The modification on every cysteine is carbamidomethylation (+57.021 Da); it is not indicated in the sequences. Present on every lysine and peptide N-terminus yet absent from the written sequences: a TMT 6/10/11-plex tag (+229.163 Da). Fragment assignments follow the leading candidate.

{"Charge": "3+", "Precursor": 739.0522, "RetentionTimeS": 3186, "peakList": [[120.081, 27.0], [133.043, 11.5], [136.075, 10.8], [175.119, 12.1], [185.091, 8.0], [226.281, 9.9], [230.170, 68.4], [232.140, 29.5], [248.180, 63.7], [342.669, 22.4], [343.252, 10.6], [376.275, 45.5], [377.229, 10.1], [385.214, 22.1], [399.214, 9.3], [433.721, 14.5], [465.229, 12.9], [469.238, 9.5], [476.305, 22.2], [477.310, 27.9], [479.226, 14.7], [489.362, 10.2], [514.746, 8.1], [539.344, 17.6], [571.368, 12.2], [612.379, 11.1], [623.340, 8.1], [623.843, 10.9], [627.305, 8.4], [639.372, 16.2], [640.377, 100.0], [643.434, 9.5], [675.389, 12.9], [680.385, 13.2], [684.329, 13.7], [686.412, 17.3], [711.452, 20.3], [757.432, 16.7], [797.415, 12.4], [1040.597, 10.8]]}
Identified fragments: 120.081 [imm. F] | 133.043 [imm. C(cam)] | 136.075 [imm. Y] | 230.170 [intact tag] | 342.669 [b4(2+)] | 376.275 [y1] | 399.214 [b5(2+)] | 479.226 [b6(2+)] | 514.746 [b7(2+)] | 539.344 [y2] | 627.305 [b3] | 684.329 [b4] | 686.412 [y3] | 757.432 [y4] | 797.415 [b5] | 1040.597 [y7]
Peptide: MHEGICAFPSVAFYK
Estimated probability: 99%
Mods: only the fixed ones | Elemental formula: C97[13C]8H157N21[15N]2O25S2 | Share of listed intensity explained: 40% | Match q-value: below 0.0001 | From protein: 3'-5' exoribonuclease HELZ2 (HELZ2, Q9BYK8) | Taxon: Homo sapiens

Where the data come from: Sample source (organism): Homo sapiens. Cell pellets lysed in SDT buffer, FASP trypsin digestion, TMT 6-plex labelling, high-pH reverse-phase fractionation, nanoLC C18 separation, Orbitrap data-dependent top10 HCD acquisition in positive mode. Sample conditions: strain: SaOS-2; material: osteosarcoma cells; tmt mix: MST4 overexpression and empty vector control, three replicates each. Proteolysis: trypsin. MS instrument: Orbitrap Fusion | fragmentation: HCD.